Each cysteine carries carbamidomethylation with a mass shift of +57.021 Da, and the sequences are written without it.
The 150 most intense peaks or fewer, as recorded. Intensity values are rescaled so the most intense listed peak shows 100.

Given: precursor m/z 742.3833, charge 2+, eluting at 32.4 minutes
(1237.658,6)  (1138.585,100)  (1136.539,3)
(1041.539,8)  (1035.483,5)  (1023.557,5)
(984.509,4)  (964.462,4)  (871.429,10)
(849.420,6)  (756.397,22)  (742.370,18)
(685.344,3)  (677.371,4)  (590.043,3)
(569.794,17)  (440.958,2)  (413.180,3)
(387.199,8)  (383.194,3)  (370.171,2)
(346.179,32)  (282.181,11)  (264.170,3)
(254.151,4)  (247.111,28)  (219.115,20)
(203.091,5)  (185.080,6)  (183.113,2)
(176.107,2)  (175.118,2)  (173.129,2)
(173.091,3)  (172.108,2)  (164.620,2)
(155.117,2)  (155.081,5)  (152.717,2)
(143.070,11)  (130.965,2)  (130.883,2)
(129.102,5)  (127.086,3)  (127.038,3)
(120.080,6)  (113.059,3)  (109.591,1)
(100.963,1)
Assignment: M[Oxidation]VVPGLDGAQIPRD (99%)
Chemical formula: C63H106N18O21S; Monoisotopic mass: 1482.7501 Da; Share of listed intensity explained: 70%; From protein: Fatty acid synthase (FASN, P49327); Residues: 1159-1172; Organism: Homo sapiens; Observed mass: 1482.752 Da; Order not fixed by the main ion series: M1-V2, G8-I11, P12-D14
Explained peaks:
y3: 387.199
y7: 756.397
y8: 871.429
y9: 984.509
y10: 1041.539
y11: 1138.585
y11 2+: 569.794
y12: 1237.658
b2: 247.111
b3: 346.179
y3-NH3: 370.171
b2-CH4SO: 183.113
b3-CH4SO: 282.181
a2: 219.115
internal PG-CO: 127.086
internal PG: 155.081
internal VPG: 254.151
internal PGLD: 383.194

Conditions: Sampled organism(s): Homo sapiens. The sample: strain: HEK293T; material: cell lysate immunoprecipitate; genotype: Flag-DCLK1 overexpression; extract: co-immunoprecipitation. Cleaved with trypsin. Fragmentation was carried out by HCD, with Q Exactive Plus as the instrument.